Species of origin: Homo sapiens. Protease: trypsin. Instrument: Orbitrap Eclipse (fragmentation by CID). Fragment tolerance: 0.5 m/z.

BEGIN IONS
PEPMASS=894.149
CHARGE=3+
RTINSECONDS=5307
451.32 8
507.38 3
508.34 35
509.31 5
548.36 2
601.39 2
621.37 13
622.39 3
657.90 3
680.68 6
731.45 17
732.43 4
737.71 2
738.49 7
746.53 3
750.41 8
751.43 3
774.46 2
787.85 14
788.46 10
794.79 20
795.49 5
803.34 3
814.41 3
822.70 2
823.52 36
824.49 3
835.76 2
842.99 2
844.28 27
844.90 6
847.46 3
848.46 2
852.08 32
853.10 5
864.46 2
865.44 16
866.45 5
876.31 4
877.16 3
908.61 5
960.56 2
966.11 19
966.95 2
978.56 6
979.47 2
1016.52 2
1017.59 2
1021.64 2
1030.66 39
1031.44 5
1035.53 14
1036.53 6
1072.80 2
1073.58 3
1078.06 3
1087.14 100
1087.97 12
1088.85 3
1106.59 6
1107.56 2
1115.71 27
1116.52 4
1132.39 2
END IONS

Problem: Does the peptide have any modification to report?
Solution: Yes, report a TMTpro tag on the N-terminus and a TMTpro tag on K19.

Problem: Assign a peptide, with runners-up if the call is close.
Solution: (+304.21)-DHSPDLYSLELAGLDEIGK(+304.21)
Posterior probability: 99%

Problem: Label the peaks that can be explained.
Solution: 451.32 -> y1, 508.34 -> y2, 621.37 -> y3, 750.41 -> y4, 865.44 -> y5, 978.56 -> y6, 1035.53 -> y7, 1106.59 -> y8, 787.85 -> b11^2, 823.52 -> b12^2, 852.08 -> b13^2, 908.61 -> b14^2, 966.11 -> b15^2, 1030.66 -> b16^2, 1087.14 -> b17^2, 1115.71 -> b18^2, 960.56 -> y6-H2O, 731.45 -> b10^2 or y11^2, 509.31 -> y2 iso1, 622.39 -> y3 iso1, 751.43 -> y4 iso1, 866.45 -> y5 iso1, 979.47 -> y6 iso1, 1036.53 -> y7 iso1, 1107.56 -> y8 iso1